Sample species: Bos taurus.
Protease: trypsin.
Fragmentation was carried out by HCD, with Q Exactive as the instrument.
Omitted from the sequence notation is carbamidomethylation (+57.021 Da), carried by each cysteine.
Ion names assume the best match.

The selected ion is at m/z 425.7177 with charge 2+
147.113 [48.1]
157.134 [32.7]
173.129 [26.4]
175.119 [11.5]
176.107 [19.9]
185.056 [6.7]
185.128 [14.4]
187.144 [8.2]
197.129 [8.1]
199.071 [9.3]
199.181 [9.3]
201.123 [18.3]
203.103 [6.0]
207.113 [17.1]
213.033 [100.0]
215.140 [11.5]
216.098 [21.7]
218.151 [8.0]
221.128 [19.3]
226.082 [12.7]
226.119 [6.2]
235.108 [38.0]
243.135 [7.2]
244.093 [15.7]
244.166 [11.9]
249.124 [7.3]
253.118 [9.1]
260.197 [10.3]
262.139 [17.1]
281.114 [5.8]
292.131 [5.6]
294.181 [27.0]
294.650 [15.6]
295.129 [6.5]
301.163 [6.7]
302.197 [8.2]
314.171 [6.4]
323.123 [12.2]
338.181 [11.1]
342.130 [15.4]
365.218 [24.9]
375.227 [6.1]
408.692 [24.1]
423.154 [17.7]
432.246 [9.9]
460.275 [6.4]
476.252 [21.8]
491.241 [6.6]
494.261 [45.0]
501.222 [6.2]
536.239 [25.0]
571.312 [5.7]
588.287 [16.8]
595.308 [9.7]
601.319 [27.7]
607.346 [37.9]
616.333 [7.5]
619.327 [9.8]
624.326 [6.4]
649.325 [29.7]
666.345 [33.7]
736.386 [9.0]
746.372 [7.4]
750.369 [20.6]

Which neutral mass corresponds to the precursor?
849.421 Da. Working: subtract the proton mass 1.00728 from the m/z, then multiply by 2.

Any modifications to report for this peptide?
No, nothing to report.

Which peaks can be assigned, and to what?
y1 +K 147.113, y2 +F 294.181, y3 +A 365.218, y4 +E 494.261, y5 +L 607.346, y6 +E 736.386, b2 +NE 244.093, y4-H2O 476.252, b2-H2O 226.082, a2 216.098, internal-LEA 314.171

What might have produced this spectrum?
NELEAFK
How sure: 99%
Next best: none close

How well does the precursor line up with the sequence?
The m/z should be 425.7189 in theory, so the error is -2.8 ppm.

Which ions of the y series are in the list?
y1, y2, y3, y4, y5 and y6.